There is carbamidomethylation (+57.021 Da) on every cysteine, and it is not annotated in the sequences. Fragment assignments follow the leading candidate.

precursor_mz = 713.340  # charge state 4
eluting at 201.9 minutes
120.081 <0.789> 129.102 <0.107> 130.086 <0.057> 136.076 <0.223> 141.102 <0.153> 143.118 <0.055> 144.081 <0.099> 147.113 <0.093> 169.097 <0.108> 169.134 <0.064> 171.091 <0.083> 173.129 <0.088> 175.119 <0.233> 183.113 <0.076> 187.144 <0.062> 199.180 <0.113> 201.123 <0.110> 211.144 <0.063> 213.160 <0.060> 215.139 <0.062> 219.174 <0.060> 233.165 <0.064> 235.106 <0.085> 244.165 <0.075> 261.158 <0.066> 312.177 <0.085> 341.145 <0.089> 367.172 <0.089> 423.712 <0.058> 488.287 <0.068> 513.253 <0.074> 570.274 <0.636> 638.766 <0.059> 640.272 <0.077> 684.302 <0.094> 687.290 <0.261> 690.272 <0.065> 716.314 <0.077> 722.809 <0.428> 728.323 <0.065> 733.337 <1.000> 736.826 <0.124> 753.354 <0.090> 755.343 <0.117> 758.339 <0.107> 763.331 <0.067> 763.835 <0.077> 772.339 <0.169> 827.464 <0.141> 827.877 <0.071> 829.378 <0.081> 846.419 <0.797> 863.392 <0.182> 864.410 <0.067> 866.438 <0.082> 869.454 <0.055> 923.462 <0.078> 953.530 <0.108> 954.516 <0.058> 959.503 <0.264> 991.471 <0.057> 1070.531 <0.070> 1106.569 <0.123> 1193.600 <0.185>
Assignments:
| m/z | ion |
|---|---|
| 120.081 | immonium F |
| 136.076 | immonium Y |
| 141.102 | a(2) |
| 169.097 | b(2) |
| 173.129 | IS-CO internal |
| 175.119 | y(1) |
| 183.113 | IS-H2O internal |
| 201.123 | IS internal |
| 213.160 | VI internal |
| 233.165 | FI-CO internal |
| 235.106 | FS internal |
| 261.158 | FI internal |
| 312.177 | y(2) |
| 341.145 | PQD internal |
| 367.172 | y(6)^2 |
| 423.712 | y(7)^2 |
| 513.253 | y(4) |
| 570.274 | y(5) |
| 690.272 | PQDFSD internal |
| 716.314 | y(6)-NH3 |
| 722.809 | b(13)^2 |
| 733.337 | y(6) |
| 755.343 | b(7) |
| 763.331 | b(14)-H2O^2 |
| 763.835 | b(14)-NH3^2 |
| 772.339 | b(14)^2 |
| 846.419 | y(7) |
| 863.392 | b(16)-H2O^2 |
| 959.503 | y(8) |
| 1106.569 | y(9) |
| 1193.600 | y(10) |
ID: APSNTFHPQDFSDVISFILYGNSHR at M+1
Estimated confidence: weak, 45%
Next best: APSNTFHPQ(+0.98)DFSDVISFILYGNSHR - very weak, 35%; APSN(+0.98)TFHPQDFSDVISFILYGNSHR - very weak, 10%
Source protein: Serine/threonine-protein kinase SMG1 (SMG1, Q96Q15); Protein positions: 852-876; Neutral mass: 2849.331 Da (M+1 peak)

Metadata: The origin of the sample is Homo sapiens. Sample conditions: run type: fraction series; strain: HEK293; material: cells; dose: 250 µg peptide; fraction: 06. Proteolytic enzyme: trypsin. Method used for fragmentation: HCD.